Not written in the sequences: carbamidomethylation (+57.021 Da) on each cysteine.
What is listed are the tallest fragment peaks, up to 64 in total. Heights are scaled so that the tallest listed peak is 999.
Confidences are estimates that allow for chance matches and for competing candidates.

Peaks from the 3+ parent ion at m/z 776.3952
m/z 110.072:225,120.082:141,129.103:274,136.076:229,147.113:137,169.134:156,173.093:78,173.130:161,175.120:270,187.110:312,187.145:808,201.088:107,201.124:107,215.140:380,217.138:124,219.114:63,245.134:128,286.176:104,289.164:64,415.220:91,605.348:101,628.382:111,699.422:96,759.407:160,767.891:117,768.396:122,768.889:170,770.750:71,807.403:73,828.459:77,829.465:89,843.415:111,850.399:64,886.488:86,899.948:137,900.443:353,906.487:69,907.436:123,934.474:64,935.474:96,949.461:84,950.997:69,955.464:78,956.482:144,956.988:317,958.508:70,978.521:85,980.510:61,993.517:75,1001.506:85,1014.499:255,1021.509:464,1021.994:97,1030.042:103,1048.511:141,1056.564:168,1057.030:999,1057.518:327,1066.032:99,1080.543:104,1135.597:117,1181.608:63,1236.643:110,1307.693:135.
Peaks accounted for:
ion	m/z
y(2)	187.110
y(6)	628.382
y(7)	699.422
y(8)	828.459
y(16)^2+	843.415
y(17)^2+	900.443
y(18)^2+	956.988
y(19)^2+	1021.509
y(20)^2+	1057.030
b(2)	215.140
b(3)	286.176
b(4)	415.220
b(16)^2+	850.399
b(19)^2+	1014.499
y(20)-NH3^2+	1048.511
a(2)	187.145
internal AT	173.093
internal AE	201.088
Likeliest peptide: TLAEINAN[Deamidated]RADAEEEAATRIPA
P(correct): 0.25
Could also be: TLAEIN[Deamidated]ANRADAEEEAATRIPA (prob. 0.15); something unlisted (prob. 0.60)
The site of the modification is ambiguous.
Measured neutral mass: 2326.164 Da

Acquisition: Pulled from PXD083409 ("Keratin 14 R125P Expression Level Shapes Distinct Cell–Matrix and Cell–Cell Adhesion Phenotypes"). Organism: Homo sapiens. The study asks how the expression level of the dominant keratin 14 R125P mutation, which causes epidermolysis bullosa simplex, reshapes the adhesome and matrisome. Integrin adhesion complexes were isolated from isogenic human keratinocyte lines expressing defined ratios of wild-type and mutant K14 and quantified by label-free spectral-count proteomics. Sample conditions: material: integrin adhesion complexes from keratinocytes; time: 72 h culture; extract: DTBP-crosslinked integrin adhesion complex isolation, in-gel trypsin digestion. Digest: trypsin. Mass spectrometer used: Q Exactive HF.